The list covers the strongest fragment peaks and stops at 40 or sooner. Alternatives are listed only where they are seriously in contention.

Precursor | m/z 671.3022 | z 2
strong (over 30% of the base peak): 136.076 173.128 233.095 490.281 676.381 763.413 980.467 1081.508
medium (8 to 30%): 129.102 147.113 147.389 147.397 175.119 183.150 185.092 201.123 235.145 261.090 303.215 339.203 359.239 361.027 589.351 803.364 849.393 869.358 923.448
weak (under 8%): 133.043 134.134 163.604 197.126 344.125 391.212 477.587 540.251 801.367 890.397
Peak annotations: {"y1": 175.12, "y3": 359.24, "y4": 490.28, "y5": 589.35, "y6": 676.38, "y7": 763.41, "y8": 923.45, "y9": 980.47, "y10": 1081.51, "b2": 261.09, "b3-H2O": 344.13, "a2": 233.10, "immonium C(cam)": 133.04}
Best candidate: EMTGC[+57.0215]SSVMLAR
Probability correct: 75%
Other contenders: EMTGC[+57.0215]SSVMIAR (25%)
The sequence fits with Ile and with Leu.

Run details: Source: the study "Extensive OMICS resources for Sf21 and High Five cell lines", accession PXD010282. Species listed for the study: Spodoptera frugiperda and Trichoplusia ni. Digest: trypsin. Fragments with a clear isotope pattern were recalculated as singly charged ions.